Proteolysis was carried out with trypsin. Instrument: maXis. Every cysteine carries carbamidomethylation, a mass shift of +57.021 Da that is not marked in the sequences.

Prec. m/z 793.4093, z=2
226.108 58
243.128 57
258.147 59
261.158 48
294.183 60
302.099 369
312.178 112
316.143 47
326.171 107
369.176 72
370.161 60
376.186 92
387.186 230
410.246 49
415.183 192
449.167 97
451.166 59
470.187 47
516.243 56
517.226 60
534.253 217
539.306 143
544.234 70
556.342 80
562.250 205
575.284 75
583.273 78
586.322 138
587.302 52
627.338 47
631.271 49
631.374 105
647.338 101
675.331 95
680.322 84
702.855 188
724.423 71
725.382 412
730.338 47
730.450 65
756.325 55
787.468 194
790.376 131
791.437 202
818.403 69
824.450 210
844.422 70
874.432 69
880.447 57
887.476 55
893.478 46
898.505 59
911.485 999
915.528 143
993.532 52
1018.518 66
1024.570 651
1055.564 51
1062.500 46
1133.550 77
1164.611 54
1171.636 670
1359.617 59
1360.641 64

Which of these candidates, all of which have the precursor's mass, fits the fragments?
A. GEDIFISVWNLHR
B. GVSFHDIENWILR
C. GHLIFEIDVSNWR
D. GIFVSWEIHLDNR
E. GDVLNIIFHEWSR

Answer A: GEDIFISVWNLHR.

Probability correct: 0.99
Fragment annotation:
int(IF) 261.158
b3 302.099
y2 312.178
int(DIF) 376.186
a4 387.186
b4 415.183
a5 534.253
y4 539.306
b5-H2O 544.234
b5 562.250
y9 2+ 586.322
a6 647.338
b6 675.331
y5 725.382
y6 824.450
y7-H2O 893.478
y7 911.485
y8 1024.570
y9 1171.636